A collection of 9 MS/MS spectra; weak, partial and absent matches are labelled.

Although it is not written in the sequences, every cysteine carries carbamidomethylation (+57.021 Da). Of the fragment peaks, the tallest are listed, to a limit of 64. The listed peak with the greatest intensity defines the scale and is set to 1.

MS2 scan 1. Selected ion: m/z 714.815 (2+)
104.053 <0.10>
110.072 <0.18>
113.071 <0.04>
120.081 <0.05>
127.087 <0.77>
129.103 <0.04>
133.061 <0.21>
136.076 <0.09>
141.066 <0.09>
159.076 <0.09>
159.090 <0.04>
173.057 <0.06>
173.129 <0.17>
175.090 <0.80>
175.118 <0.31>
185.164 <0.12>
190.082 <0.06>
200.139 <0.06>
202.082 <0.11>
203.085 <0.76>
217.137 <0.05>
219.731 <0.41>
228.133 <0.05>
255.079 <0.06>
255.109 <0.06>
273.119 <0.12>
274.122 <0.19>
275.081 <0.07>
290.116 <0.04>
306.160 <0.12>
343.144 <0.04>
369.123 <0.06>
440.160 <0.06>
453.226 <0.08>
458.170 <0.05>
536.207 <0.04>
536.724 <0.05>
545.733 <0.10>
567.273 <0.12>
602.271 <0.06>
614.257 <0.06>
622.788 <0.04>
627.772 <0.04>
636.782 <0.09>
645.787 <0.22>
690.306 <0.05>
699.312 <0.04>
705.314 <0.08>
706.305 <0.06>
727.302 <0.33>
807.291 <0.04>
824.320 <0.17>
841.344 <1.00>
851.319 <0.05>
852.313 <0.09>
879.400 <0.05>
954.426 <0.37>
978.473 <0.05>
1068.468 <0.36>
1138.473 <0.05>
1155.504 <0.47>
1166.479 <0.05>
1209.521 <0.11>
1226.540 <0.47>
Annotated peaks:
841.344  y6
175.090  a2
203.085  b2
1226.540  y10
1155.504  y9
954.426  y7
1068.468  y8
727.302  y5
175.118  y1
274.122  b3
824.320  y6-NH3
273.119  internal ASN
306.160  y2
567.273  y4
202.082  internal SN
1209.521  y10-NH3
104.053  immonium M
159.076  internal AS
141.066  internal AS-H2O
453.226  y3
275.081  internal NC
200.139  internal NI-CO
255.109  internal ASN-H2O
706.305  precursor-NH3^2
458.170  b5-NH3
228.133  internal NI
120.081  immonium F
1138.473  y9-NH3
290.116  internal MAS
343.144  b4-H2O
Suggested sequence: AMASNINCNFMR
Confidence in the match: near certain
Mods: only the fixed ones; Formula: C57H93N19O18S3; Source protein: 26S protease regulatory subunit 10B, putative (PF3D7_1306400, Q8IEQ1)

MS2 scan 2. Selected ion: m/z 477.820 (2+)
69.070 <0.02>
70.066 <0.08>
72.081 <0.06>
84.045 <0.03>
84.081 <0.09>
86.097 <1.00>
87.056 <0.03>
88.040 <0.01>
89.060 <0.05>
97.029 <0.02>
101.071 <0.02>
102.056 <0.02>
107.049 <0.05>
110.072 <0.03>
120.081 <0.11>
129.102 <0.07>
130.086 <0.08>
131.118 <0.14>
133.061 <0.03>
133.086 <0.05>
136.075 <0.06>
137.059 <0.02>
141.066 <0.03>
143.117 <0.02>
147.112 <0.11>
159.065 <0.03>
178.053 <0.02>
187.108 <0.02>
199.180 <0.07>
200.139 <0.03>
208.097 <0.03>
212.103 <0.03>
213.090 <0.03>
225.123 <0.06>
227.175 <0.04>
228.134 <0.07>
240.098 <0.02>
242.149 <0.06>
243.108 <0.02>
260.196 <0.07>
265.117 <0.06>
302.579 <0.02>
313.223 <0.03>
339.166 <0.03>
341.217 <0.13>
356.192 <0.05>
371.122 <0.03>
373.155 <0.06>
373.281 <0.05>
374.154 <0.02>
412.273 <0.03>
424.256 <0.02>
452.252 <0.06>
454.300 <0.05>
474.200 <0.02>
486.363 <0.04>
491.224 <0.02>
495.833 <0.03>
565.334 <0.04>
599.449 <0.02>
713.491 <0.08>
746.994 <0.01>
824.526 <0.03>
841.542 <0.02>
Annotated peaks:
86.097  immonium L/I
341.217  internal NLL
147.112  y1
84.081  immonium K-NH3
713.491  y6
130.086  y1-NH3
129.102  y1-H2O
260.196  y2
228.134  internal NL
199.180  internal LL-CO
242.149  b2
452.252  b4-NH3
225.123  b2-NH3
373.281  y3
454.300  internal NLLL
356.192  b3
486.363  y4
227.175  internal LL
565.334  b5-NH3
339.166  b3-NH3
87.056  immonium N
824.526  y7-NH3
84.045  immonium Q-NH3
200.139  internal NL-CO
101.071  immonium Q
841.542  y7
243.108  internal QN
599.449  y5
Suggested sequence: LQNLLLIK
Confidence in the match: near certain
Mods: none; Formula: C45H83N11O11

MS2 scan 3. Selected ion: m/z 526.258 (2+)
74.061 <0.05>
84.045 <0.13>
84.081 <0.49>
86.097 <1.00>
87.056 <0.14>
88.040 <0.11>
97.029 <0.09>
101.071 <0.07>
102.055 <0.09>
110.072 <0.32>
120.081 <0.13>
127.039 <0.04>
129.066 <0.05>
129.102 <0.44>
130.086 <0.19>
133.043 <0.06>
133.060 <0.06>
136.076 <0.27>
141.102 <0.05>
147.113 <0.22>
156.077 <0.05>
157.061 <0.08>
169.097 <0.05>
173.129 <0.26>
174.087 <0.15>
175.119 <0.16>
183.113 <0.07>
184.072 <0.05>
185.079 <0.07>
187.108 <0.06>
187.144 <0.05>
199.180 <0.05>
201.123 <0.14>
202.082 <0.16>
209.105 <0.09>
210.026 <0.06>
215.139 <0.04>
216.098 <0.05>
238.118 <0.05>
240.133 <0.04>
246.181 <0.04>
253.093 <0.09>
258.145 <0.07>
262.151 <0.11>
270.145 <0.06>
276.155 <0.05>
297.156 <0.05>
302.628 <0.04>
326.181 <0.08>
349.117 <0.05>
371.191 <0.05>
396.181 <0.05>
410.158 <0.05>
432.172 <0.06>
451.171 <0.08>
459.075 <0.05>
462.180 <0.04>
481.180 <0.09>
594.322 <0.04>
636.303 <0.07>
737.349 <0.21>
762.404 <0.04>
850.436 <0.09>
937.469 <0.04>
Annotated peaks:
86.097  immonium L/I
84.081  immonium K-NH3
129.102  y1-H2O
147.113  y1
737.349  y6
130.086  y1-NH3
202.082  b2
174.087  a2
87.056  a1
84.045  immonium E-H2O
102.055  immonium E
850.436  y7
636.303  y5
258.145  y2-H2O
133.043  immonium C(cam)
184.072  b2-H2O
297.156  b3-H2O
74.061  immonium T
349.117  internal TSC
276.155  y2
937.469  y8
Suggested sequence: NSITSCIEK
Confidence in the match: near certain
Mods: only the fixed ones; Formula: C42H74N12O17S; Source protein: Phosphoinositide phospholipase C (PF3D7_1013500, Q8IJR0)

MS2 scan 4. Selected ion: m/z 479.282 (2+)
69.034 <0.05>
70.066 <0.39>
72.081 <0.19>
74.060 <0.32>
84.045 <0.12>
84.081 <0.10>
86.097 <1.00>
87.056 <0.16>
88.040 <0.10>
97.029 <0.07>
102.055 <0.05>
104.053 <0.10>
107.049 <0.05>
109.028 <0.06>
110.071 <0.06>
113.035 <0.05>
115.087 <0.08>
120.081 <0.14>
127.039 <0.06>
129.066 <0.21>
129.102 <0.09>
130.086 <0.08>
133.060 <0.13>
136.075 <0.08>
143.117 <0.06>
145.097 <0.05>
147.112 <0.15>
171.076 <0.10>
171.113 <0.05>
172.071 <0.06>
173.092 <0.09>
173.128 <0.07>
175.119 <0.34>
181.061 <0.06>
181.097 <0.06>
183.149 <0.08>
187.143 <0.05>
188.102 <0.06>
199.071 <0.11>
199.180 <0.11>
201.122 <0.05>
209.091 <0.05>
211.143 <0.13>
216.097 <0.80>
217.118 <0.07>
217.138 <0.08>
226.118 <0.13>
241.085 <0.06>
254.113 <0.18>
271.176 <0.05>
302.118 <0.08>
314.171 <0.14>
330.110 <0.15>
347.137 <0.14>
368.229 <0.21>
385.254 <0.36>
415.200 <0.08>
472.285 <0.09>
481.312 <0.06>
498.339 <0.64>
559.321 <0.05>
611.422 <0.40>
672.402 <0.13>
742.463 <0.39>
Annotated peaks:
86.097  immonium L/I
216.097  b2
498.339  y4
611.422  y5
70.066  immonium P
742.463  y6
385.254  y3
175.119  y1
74.060  a1
368.229  y3-NH3
87.056  immonium N
330.110  b3-NH3
347.137  b3
211.143  internal LP
199.071  b2-NH3
104.053  immonium M
183.149  internal LP-CO
188.102  a2
481.312  y4-NH3
271.176  y2-NH3
Suggested sequence: TNMILPLR
Confidence in the match: near certain
Mods: none; Formula: C42H76N12O11S; Source protein: Uncharacterized protein (PF3D7_0520800, A0A5K1K8L5)

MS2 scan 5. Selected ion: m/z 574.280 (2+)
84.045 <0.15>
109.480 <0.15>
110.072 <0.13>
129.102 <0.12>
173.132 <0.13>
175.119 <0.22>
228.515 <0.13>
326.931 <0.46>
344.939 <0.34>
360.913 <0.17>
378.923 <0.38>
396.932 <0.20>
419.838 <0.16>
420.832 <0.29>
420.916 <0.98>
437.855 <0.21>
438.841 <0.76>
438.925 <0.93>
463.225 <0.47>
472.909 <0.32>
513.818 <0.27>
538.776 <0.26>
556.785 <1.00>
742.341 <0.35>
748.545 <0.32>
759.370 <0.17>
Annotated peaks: -
Suggested sequence: unassigned

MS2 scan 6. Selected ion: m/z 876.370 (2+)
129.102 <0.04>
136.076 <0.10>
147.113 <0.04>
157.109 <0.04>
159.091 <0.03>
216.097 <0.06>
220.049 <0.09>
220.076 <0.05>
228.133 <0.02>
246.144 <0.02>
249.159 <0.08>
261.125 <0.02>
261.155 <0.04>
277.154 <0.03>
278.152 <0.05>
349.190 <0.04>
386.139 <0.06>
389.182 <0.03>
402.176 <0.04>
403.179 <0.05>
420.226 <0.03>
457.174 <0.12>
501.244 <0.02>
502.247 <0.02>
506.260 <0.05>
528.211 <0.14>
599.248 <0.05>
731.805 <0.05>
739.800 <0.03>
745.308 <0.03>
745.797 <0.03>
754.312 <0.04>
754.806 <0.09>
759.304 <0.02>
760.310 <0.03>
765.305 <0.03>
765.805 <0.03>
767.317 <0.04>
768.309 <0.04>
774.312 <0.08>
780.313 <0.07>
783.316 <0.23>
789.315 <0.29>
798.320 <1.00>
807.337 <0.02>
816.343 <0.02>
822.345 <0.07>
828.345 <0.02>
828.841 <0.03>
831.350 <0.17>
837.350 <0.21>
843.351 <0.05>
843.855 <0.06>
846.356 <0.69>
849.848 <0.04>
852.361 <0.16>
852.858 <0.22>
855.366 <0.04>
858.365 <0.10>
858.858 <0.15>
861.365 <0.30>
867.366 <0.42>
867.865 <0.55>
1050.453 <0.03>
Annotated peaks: -
Suggested sequence: no reliable match

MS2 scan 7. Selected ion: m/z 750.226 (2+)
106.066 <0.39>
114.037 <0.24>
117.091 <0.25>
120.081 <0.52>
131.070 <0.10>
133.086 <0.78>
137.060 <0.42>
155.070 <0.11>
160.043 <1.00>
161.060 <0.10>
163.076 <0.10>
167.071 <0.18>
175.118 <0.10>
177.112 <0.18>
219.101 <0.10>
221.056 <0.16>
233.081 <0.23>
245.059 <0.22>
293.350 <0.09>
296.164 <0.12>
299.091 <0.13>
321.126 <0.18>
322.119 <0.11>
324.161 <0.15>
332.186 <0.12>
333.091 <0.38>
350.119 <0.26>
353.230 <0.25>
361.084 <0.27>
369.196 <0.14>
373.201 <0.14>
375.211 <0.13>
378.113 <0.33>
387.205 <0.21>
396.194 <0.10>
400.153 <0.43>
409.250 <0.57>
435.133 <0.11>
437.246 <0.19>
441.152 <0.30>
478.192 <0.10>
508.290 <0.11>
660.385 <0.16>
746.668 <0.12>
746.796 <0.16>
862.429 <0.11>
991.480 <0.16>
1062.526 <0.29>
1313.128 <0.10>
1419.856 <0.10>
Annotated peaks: -
Suggested sequence: no reliable match

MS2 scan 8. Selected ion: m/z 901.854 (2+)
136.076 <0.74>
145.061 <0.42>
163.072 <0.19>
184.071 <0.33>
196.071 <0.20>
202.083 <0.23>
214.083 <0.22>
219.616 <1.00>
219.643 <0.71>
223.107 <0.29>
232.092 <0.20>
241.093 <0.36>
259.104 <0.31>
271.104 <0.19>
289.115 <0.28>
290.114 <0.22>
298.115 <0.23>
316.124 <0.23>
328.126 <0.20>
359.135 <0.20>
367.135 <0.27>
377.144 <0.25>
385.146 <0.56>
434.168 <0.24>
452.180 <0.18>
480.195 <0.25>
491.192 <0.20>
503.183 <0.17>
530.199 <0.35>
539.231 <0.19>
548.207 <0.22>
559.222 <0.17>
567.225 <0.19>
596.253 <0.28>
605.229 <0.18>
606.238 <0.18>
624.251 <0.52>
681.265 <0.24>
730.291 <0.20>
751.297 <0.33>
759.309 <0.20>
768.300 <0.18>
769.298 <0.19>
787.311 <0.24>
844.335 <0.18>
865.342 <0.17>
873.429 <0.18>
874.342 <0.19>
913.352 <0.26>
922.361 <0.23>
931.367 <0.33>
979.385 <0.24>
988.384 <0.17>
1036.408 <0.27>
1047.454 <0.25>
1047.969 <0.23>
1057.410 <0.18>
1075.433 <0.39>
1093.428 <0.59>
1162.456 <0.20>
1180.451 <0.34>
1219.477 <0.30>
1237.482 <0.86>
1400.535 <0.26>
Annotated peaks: -
Suggested sequence: no confident match

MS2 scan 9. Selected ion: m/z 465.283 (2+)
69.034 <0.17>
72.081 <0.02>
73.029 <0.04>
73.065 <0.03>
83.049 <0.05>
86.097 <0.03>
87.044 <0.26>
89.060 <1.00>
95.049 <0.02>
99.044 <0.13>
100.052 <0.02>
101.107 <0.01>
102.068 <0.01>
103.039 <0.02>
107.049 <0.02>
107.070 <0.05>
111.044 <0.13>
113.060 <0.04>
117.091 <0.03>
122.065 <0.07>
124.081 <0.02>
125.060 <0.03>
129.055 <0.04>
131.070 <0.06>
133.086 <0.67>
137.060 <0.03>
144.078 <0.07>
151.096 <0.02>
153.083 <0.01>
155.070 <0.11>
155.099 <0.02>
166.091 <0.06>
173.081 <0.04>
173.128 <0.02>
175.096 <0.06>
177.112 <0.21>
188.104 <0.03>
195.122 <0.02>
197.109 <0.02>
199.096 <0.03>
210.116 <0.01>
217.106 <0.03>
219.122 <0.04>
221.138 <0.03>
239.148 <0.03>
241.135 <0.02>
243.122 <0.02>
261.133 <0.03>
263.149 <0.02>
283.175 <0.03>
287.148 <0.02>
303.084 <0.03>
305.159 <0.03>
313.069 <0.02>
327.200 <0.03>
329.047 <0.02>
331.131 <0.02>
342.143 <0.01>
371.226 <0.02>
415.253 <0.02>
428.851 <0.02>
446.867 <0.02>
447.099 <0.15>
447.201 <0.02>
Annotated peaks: -
Suggested sequence: no reliable match

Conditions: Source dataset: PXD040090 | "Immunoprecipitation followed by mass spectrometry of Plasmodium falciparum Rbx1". Sample: Plasmodium falciparum 3D7. Parasite lysates (NP-40) immunoprecipitated with Myc-Trap beads; eluates stacked on SDS-PAGE, in-gel trypsin digestion; LC-MS/MS on Q Exactive HF with HCD fragmentation. Sample details: treatment: Myc-Trap immunoprecipitation; extract: anti-Myc immunoprecipitate eluate. Protein cleavage by trypsin. Instrument: Q Exactive HF; fragmentation: HCD.